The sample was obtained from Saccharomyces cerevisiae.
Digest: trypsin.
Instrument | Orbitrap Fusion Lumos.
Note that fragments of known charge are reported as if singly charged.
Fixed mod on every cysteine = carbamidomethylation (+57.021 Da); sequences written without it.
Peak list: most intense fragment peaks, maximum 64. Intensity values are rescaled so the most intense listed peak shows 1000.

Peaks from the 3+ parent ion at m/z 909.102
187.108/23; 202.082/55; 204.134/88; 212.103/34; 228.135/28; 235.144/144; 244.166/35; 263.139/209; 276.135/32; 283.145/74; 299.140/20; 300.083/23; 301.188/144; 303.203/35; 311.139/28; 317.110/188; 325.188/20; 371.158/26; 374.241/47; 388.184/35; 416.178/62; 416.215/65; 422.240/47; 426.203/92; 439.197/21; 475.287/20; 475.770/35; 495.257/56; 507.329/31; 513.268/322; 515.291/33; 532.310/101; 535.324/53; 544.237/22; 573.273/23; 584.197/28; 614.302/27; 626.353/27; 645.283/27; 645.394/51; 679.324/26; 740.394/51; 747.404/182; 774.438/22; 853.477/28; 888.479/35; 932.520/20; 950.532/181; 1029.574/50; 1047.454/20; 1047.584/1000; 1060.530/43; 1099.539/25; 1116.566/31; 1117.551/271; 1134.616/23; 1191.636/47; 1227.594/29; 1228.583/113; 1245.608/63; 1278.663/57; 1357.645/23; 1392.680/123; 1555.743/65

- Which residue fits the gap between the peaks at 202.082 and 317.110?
  Subtraction gives 115.028, which matches the residue mass of aspartate (D) (115.027).

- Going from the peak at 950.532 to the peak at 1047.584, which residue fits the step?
  A difference of 97.052 is observed; it matches proline (P), residue mass 97.053.

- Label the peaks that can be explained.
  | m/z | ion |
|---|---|
| 244.17 | y2 +PK |
| 301.19 | y3 +G |
| 416.22 | y4 +N[+0.9840] |
| 513.27 | y5 +P |
| 626.35 | y6 +L |
| 740.39 | y7 +N |
| 853.48 | y8 +L |
| 950.53 | y9 +P |
| 475.77 | y9++ |
| 1047.58 | y10 +P |
| 1134.62 | y11 +S |
| 1191.64 | y12 +G |
| 1278.66 | y13 +S |
| 202.08 | b2 +SN |
| 317.11 | b3 +D |
| 416.18 | b4 +V |
| 544.24 | b5 +Q |
| 645.28 | b6 +T |
| 300.08 | b3-NH3 |
| 388.18 | a4 |
| 228.14 | internal VQ |
| 325.19 | internal PLN |
| 422.24 | internal PPLN |
| 535.32 | internal PPLNL |

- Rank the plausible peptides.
  1. SNDVQTIGNTSNTDSGSPPLNLPN[+0.9840]GPK - confident, 99%

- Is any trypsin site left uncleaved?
  No, none.

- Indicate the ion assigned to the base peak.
  Ion: y10. m/z: 1047.584. Corresponds to the last 10 residues (PPLNLPNGPK), charge 1+.